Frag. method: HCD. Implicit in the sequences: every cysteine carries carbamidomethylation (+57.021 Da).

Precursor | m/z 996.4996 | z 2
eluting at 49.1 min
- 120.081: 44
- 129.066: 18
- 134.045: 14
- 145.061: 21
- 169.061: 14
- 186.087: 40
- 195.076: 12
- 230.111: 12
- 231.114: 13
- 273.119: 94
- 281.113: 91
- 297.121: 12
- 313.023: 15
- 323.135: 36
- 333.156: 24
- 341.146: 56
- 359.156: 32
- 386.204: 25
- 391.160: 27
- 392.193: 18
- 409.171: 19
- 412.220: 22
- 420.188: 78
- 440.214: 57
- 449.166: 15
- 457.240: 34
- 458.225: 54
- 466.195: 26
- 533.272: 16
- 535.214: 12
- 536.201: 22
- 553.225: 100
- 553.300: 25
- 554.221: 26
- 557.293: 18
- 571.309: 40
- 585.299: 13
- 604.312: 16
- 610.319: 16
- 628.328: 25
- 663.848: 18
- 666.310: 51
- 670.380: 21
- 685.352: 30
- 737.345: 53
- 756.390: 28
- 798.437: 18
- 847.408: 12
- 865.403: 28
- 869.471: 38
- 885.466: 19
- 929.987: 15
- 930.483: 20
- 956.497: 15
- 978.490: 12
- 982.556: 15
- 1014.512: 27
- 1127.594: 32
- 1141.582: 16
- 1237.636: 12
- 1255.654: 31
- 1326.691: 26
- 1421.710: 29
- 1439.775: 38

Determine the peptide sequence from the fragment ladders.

Precursor at m/z 996.4996 and 2+, hence neutral mass 1990.985 Da.

Here is the y series, read from the C-terminus and starting from water plus a proton (19.018):
y1 134.045: +115.027 = D
y2 281.113: +147.068 = F
y3 409.171: +128.058 = Q
y4 466.195: +57.024 = G
y5 553.225: +87.030 = S
y6 666.310: +113.085 = L/I
y7 737.345: +71.035 = A
y8 865.403: +128.058 = Q
y9 978.490: +113.087 = L/I
From the end of the y ladder to the whole peptide (MH+): 1013.50 = a stretch of undetermined residues

The b series is read from the N-terminus and starts from a proton (1.007):
b 359.156: +358.149 = a stretch of undetermined residues
b 458.225: +99.069 = V
b 571.309: +113.084 = L/I
b 628.328: +57.019 = G
b 885.466: +257.138 = a gap that fits E + K, or R + T (order open)
b 1014.512: +129.046 = E
b 1127.594: +113.082 = L/I
b 1255.654: +128.060 = Q
b 1326.691: +71.037 = A
b 1439.775: +113.084 = L/I

The steps fix <358.149>VLG<257.138>ELQALSGQFD, where a mass stands for residues that they leave open. Mass does not tell L from I, so L stands for either.

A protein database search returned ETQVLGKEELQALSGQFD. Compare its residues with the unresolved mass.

358.149 Da is ETQ, whose residues add up to 358.149.
257.138 Da is KE, whose residues add up to 257.138.
The whole peptide comes to 1990.985 Da, against 1990.985 measured.

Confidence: confident
Assigned peaks:
y1 +D: 134.045
y2 +F: 281.113
y3 +Q: 409.171
y4 +G: 466.195
y5 +S: 553.225
y6 +L: 666.310
y7 +A: 737.345
y8 +Q: 865.403
y9 +L: 978.490
b3 +ETQ: 359.156
b4 +V: 458.225
b5 +L: 571.309
b6 +G: 628.328
b8 +KE: 885.466
b9 +E: 1014.512
b10 +L: 1127.594
b11 +Q: 1255.654
b12 +A: 1326.691
b12++: 663.848
b13 +L: 1439.775
b17++: 929.987
y3-H2O: 391.160
y4-NH3: 449.166
y5-H2O: 535.214
y5-NH3: 536.201
b3-H2O: 341.146
b4-H2O: 440.214
b5-H2O: 553.300
b6-H2O: 610.319
b11-H2O: 1237.636
internal SG: 145.061
internal GQ: 186.087
internal SGQ: 273.119
internal GQF: 333.156
internal LSGQ: 386.204
internal SGQF: 420.188
imm(F): 120.081
b17++ 13C: 930.483